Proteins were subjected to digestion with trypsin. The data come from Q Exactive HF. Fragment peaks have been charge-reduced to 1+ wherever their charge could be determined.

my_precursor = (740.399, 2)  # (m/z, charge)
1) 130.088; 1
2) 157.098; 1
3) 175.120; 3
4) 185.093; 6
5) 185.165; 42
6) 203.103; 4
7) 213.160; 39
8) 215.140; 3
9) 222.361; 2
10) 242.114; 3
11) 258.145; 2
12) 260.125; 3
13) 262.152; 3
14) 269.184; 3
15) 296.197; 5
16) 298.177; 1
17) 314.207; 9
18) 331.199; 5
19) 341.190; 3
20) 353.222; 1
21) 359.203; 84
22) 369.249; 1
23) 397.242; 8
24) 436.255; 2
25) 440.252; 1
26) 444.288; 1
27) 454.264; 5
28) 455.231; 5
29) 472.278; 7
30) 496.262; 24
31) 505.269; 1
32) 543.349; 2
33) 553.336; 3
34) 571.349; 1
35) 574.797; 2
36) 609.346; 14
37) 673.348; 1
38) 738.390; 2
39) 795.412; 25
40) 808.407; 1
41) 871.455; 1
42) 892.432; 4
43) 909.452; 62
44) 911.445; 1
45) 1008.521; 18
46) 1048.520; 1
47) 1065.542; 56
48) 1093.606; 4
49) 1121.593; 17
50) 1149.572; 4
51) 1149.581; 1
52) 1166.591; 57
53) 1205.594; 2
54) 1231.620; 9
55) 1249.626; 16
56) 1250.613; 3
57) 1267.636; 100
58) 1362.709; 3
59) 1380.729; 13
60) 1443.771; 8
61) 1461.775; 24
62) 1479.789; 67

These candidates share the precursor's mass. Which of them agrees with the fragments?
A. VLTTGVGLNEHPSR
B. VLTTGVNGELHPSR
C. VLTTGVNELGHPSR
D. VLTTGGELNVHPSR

Candidate B.

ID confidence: 99%
Assignments: 157.098 (int. GV) | 175.120 (y1) | 185.093 (int. PS) | 185.165 (a2) | 203.103 (int. TT) | 213.160 (b2) | 215.140 (int. LT) | 242.114 (int. TTG-H2O) | 258.145 (int. TGV) | 260.125 (int. TTG) | 262.152 (y2) | 296.197 (b3-H2O) | 314.207 (b3) | 341.190 (y3-H2O) | 359.203 (y3) | 397.242 (b4-H2O) | 454.264 (b5-H2O) | 455.231 (y8++) | 472.278 (b5) | 496.262 (y4) | 543.349 (a6) | 553.336 (b6-H2O) | 571.349 (b6) | 574.797 (y11-H2O++) | 609.346 (y5) | 738.390 (y6) | 795.412 (y7) | 871.455 (b9) | 892.432 (y8-NH3) | 909.452 (y8) | 1008.521 (y9) | 1048.520 (y10-NH3) | 1065.542 (y10) | 1093.606 (a11) | 1121.593 (b11) | 1149.572 (y11-NH3) | 1166.591 (y11) | 1249.626 (y12-H2O) | 1250.613 (y12-NH3) | 1267.636 (y12) | 1362.709 (y13-H2O) | 1380.729 (y13) | 1479.789 (precursor)